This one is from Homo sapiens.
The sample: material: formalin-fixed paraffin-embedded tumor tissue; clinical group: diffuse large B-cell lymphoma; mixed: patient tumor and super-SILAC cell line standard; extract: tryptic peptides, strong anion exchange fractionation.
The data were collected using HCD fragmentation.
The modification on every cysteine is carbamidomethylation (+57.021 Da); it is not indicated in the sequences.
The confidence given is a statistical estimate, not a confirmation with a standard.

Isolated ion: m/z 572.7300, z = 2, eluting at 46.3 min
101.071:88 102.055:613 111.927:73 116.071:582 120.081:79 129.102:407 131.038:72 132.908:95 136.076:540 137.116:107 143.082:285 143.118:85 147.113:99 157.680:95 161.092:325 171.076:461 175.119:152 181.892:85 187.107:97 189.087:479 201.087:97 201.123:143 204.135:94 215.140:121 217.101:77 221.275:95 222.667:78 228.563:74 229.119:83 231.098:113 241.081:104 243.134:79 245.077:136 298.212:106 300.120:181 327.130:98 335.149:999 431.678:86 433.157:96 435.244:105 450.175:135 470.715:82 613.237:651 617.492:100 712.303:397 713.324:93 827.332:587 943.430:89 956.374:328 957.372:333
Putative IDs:
1. STEDVYDCR, 99%
Chemical formula: C45H69N13O20S
Theoretical neutral mass: 1143.4503 Da
Error: -4.2 ppm
Explained intensity: 62%
Bond coverage: 7 of 8
Source protein: HLA class II histocompatibility antigen, DR alpha chain (HLA-DRA, P01903)
Organism: Homo sapiens
Measured neutral mass: 1143.445 Da
Order taken from the database: S1-T2
Fragment assignments:
101.071 88 unassigned
102.055 613 immonium E
111.927 73 unassigned
116.071 582 unassigned
120.081 79 unassigned
129.102 407 unassigned
131.038 72 unassigned
132.908 95 unassigned
136.076 540 immonium Y
137.116 107 unassigned
143.082 285 unassigned
143.118 85 unassigned
147.113 99 unassigned
157.680 95 unassigned
161.092 325 a2+
171.076 461 b2-H2O+
175.119 152 y1+
181.892 85 unassigned
187.107 97 unassigned
189.087 479 b2+
201.087 97 unassigned
201.123 143 unassigned
204.135 94 unassigned
215.140 121 unassigned
217.101 77 unassigned
221.275 95 unassigned
222.667 78 unassigned
228.563 74 unassigned
229.119 83 unassigned
231.098 113 int TE
241.081 104 unassigned
243.134 79 unassigned
245.077 136 int ED
298.212 106 unassigned
300.120 181 b3-H2O+
327.130 98 unassigned
335.149 999 y2+
431.678 86 unassigned
433.157 96 b4+
435.244 105 unassigned
450.175 135 y3+
470.715 82 unassigned
613.237 651 y4+
617.492 100 unassigned
712.303 397 y5+
713.324 93 unassigned
827.332 587 y6+
943.430 89 unassigned
956.374 328 y7+
957.372 333 y7+ 13C